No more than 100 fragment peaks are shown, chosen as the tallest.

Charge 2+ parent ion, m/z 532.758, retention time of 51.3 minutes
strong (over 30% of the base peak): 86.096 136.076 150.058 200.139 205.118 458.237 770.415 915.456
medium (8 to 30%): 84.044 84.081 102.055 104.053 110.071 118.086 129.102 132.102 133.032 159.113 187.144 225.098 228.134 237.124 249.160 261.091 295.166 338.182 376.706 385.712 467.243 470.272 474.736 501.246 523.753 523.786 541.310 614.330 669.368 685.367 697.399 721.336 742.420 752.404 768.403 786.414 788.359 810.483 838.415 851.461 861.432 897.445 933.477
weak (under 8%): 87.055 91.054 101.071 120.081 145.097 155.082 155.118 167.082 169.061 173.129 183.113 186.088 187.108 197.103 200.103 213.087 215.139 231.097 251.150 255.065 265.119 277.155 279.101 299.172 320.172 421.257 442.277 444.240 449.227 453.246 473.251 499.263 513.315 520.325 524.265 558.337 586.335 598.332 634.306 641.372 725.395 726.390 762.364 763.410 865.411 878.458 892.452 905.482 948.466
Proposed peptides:
- YLSHIATEM	99%
Mods: none | Matched intensity: 40% | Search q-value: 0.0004 | Protein's organism: Homo sapiens | Neutral mass: 1063.501 Da
Fragment ions:
Y immonium 136.08
y1+ 150.06
L/I immonium 86.10
b8++ 458.24
b8+ 915.46
H immonium 110.07
M immonium 104.05
E-H2O immonium 84.04
b7+ 786.41
a2+ 249.16
E immonium 102.06
y2-H2O+ 261.09
int LSH 338.18
b6+ 685.37
y7+ 788.36
b5+ 614.33
b4+ 501.25
b7-H2O+ 768.40
b8-H2O+ 897.45
precursor-H2O++ 523.75
b2+ 277.16
a4+ 473.25
a5+ 586.34
y2+ 279.10
b8-H2O++ 449.23
int LSH-H2O 320.17
Probably co-isolated: RLAEAQTYL [z=2] - y1+ 132.10, y2+ 295.17, b4+ 470.27, b5+ 541.31, b6+ 669.37, b7+ 770.42, b8+ 933.48

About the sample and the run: Origin (species): Homo sapiens. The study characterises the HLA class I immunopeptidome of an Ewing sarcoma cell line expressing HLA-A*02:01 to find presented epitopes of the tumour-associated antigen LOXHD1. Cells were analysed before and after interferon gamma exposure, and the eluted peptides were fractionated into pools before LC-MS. Sample conditions: run type: fraction series; strain: SK-N-MC expressing HLA-A*02:01; material: cells; health: Ewing sarcoma; treatment: interferon gamma; dose: 100 IU/mL; time: 24 h; extract: HLA class I peptides (bb7.2 immunoprecipitation); fraction: 8. Measurement was carried out with no protease digestion. Recorded with HCD fragmentation (instrument: Orbitrap Fusion).